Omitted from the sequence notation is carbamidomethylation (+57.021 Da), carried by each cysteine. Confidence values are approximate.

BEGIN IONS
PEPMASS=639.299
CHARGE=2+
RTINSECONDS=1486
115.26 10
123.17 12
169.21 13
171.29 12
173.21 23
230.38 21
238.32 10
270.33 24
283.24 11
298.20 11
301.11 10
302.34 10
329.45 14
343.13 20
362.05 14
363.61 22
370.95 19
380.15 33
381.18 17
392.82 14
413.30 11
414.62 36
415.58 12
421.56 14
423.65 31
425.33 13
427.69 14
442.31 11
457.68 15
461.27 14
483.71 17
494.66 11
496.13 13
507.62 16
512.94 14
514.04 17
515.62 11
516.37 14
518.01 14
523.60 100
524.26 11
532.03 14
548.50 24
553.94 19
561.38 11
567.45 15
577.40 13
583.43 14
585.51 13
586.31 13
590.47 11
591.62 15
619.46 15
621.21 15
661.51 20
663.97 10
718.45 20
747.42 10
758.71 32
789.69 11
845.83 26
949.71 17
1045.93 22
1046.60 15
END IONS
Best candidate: N[+0.9840]GGVCAVASNTAR
ID confidence: 0.90
Also possible: n/a
Chemical formula: C49H84N18O20S
Theoretical neutral mass: 1276.5830 Da
Intensity explained: 14%
Protein match: Neurogenic locus notch homolog protein 1 (Notch1, Q01705)
Protein positions: 1318-1330
Protein's organism: Mus musculus
Observed mass: 1276.583 Da
Order not fixed by the main ion series: N1-G2, S9-R13
Interpreted peaks: [(173.21, "b2"), (230.38, "b3"), (329.45, "b4 or y3-H2O"), (461.27, "y4 or a5"), (548.50, "y5"), (619.46, "y6"), (718.45, "y7"), (789.69, "y8"), (949.71, "y9")]

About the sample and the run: The sample was prepared from Mus musculus. Mouse NOTCH1 EGF repeat fragments expressed in HEK293T cells with EOGT ± FUT1/FUT2/FUT9, purified, protease digested; glycopeptides analysed by LC-MS/MS on an Orbitrap Fusion. Recorded for this sample: genotype: EOGT and FUT2 overexpression. The proteins underwent trypsin digestion. Tandem mass spectra were obtained on Orbitrap Fusion by means of HCD fragmentation. Fragment masses are of low resolution, good to about 0.5 m/z.